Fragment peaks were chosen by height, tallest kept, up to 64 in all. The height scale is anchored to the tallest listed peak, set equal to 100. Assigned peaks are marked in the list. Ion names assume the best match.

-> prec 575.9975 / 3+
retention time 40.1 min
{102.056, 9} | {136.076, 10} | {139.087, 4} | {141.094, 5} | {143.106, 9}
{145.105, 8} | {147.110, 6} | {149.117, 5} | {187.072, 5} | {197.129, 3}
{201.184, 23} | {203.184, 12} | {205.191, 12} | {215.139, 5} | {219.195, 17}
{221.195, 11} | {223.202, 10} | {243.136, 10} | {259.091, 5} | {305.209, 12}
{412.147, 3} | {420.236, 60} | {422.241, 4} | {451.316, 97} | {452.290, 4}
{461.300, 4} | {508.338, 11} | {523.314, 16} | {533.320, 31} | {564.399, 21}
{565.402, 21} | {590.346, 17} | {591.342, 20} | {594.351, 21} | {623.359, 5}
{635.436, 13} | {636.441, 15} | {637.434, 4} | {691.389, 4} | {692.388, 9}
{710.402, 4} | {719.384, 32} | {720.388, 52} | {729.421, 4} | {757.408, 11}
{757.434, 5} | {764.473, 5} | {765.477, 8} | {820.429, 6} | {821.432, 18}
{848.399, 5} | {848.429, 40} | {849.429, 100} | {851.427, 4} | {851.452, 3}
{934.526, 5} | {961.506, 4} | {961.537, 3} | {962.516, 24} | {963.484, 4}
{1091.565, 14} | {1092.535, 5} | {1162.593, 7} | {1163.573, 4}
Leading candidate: no confident match
Precursor neutral mass: 1724.971 Da

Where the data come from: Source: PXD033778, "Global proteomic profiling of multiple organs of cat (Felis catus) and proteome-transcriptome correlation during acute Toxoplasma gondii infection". Sample origin: Felis catus. Conditions of this sample: time: 7 days post-infection. Protein digestion was performed with trypsin. Spectrometer: TripleTOF 5600.